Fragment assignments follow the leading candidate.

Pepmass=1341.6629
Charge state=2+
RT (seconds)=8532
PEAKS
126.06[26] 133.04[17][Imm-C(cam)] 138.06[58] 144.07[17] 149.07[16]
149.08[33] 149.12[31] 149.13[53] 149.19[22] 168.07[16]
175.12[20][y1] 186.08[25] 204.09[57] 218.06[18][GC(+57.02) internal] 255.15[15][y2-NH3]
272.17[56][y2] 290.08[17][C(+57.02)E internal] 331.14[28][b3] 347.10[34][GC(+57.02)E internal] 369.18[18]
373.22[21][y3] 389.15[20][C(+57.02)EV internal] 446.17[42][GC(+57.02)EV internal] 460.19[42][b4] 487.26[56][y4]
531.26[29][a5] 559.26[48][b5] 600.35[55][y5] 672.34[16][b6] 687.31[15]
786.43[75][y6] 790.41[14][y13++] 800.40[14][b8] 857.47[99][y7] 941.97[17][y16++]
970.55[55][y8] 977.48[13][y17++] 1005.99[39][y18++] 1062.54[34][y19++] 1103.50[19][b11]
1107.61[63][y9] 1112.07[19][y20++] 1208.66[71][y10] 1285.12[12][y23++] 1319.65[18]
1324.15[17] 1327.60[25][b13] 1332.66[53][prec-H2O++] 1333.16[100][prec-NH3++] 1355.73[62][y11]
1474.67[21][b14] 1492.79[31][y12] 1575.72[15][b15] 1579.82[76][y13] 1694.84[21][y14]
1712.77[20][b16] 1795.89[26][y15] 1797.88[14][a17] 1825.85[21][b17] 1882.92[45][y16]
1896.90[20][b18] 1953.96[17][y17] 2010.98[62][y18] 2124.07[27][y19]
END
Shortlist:
1. IGC(+57.02)EVLGASTDSHFTHLAWINTPR (prob. 0.99)
Elemental formula: C118H180N34O36S; Error: +3.4 ppm; Cleavages seen: 22 of 23; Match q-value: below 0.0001; Protein match: thioredoxin-dependent peroxiredoxin (692638, A0A8R2G729); Position in protein: 117-140; Taxon: Bombyx mori; Neutral mass: 2681.311 Da; Stretches of unproven order: G2-C3

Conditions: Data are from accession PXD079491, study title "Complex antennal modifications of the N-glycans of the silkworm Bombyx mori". The biological source of the sample is Bombyx mori. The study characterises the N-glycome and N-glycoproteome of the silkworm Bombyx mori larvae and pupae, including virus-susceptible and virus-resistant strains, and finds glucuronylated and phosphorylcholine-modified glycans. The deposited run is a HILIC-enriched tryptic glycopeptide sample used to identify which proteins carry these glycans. Sample conditions: extract: HILIC glycopeptide enrichment, trypsin in-solution digest. Protease: trypsin. Tandem mass spectra were obtained on Q Exactive HF by means of HCD fragmentation.